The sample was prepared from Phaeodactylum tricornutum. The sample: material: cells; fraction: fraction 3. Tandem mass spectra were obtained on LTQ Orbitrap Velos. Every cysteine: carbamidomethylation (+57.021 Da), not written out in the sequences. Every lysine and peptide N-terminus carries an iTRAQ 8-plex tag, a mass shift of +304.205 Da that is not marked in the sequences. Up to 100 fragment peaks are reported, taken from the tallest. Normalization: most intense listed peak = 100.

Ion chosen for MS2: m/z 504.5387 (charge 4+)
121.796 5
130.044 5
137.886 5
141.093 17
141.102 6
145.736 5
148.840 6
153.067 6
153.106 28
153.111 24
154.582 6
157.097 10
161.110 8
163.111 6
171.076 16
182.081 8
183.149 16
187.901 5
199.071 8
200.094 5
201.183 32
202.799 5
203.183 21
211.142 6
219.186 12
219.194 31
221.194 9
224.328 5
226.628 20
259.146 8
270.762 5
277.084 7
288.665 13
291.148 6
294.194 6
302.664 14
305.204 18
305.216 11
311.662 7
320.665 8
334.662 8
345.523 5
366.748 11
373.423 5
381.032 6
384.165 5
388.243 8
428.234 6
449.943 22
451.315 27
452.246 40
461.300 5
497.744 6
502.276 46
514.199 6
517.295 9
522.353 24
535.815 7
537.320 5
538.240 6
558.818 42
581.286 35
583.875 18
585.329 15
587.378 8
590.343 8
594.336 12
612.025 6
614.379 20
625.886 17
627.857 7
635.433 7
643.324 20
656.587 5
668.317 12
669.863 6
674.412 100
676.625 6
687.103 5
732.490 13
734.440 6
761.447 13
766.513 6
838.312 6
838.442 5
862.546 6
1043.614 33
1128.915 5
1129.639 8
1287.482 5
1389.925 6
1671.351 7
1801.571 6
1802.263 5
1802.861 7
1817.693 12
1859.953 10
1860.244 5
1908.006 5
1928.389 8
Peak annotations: [(451.315, "y1 +K"), (522.353, "y2 +A"), (635.433, "y3 +I"), (674.412, "y6^2 +KLS[+79.9663]"), (449.943, "y6^3"), (305.216, "intact tag")]
Proposed sequence: PS[+79.9663]VKLS[+79.9663]IAK
Confidence in the match: secure
Lower-ranked matches: none close
Modifications: phosphorylation on S2 and phosphorylation on S6
Molecular formula: C64[13C]21H153N20[15N]3O27P2
Theoretical neutral mass: 2014.1397 Da
Precursor error: -6.9 ppm
Observed mass: 2014.126 Da